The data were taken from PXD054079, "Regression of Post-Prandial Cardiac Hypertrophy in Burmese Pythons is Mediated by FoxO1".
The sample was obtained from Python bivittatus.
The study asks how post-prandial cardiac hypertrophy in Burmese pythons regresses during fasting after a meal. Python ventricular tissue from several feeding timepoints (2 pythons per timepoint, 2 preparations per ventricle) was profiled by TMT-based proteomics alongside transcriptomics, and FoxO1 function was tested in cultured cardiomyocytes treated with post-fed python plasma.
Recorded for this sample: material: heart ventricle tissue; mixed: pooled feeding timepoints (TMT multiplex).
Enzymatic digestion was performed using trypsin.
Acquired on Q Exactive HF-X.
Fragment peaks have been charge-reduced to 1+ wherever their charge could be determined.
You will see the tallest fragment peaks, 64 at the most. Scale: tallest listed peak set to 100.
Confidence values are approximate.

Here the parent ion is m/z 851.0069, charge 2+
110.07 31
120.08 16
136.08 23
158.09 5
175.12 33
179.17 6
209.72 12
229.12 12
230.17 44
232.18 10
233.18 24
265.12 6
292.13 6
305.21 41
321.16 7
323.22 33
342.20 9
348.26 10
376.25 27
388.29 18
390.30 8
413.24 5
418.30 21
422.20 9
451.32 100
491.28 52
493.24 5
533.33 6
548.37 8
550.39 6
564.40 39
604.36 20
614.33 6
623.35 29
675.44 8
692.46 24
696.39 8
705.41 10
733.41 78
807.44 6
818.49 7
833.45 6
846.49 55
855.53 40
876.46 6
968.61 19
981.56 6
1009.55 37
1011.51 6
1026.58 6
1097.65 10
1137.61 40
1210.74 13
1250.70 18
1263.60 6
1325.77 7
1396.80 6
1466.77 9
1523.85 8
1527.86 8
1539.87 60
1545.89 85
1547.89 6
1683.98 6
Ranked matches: {"[+304.2071]-ADLEIYQLK[+304.2071]": "almost certain"}
Modifications: a TMTpro tag on the N-terminus and a TMTpro tag on K9
Molecular formula: C66[13C]14H131N13[15N]4O22
Calculated mass: 1700.0006 Da
Precursor error: -0.8 ppm
Organism: Python bivittatus
Precursor neutral mass: 1699.999 Da
Peak assignments:
y1 451.32
b4 733.41
b5 846.49
b2 491.28
whole tag 305.21
b7 1137.61
y4 855.53
y2 564.40
b6 1009.55
b1 376.25
y3 692.46
immonium Y 136.08
b3 604.36
y5 968.61
b8 1250.70
y7 1210.74
int DL 229.12
a4 705.41
a1 348.26
y6 1097.65
y3-NH3 675.44
a5 818.49
y8 1325.77
a6 981.56
int YQ 292.13